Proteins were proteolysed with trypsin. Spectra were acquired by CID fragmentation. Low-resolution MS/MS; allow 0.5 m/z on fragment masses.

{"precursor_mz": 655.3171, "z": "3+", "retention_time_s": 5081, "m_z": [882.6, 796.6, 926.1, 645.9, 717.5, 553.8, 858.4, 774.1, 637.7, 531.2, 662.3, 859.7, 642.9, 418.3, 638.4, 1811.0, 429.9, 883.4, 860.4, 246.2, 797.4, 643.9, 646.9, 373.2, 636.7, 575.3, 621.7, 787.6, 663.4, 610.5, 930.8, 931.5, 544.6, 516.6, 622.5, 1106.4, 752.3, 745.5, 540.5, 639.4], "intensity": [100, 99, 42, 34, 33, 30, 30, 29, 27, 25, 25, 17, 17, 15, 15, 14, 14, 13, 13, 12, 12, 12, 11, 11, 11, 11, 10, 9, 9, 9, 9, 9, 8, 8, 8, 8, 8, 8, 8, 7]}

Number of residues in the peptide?
Number of residues: 18.

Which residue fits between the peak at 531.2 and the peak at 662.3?
Measured gap 131.1 versus residue mass 131.0: a match to methionine (M).

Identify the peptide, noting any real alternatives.
- LSGDPDHPIC(+71.04)PVMLGDAR (prob. 0.90)

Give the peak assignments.
246.2	y2
418.3	y4
531.2	y5
662.3	y6
858.4	y8
429.9	y8^2+
516.6	y9^2+
621.7	y11^2+
796.6	y14^2+
882.6	y16^2+
926.1	y17^2+
373.2	b4
1106.4	b10
553.8	b10^2+
717.5	b13^2+
774.1	b14^2+
642.9	b12-18^2+
663.4	y6 isotope

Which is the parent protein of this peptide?
2-amino-3-ketobutyrate coenzyme A ligase, mitochondrial (A0A8W8N4Y9), residues 342 to 359; it is shared, with other genes numbering 4.

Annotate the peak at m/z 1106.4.
m/z 1106.4 is assigned as b10, that is, the first 10 residues (LSGDPDHPIC), charge 1+.

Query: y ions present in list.
y2, y4, y5, y6, y8, y9, y11, y14, y16 and y17.

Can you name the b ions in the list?
b4, b10, b13 and b14.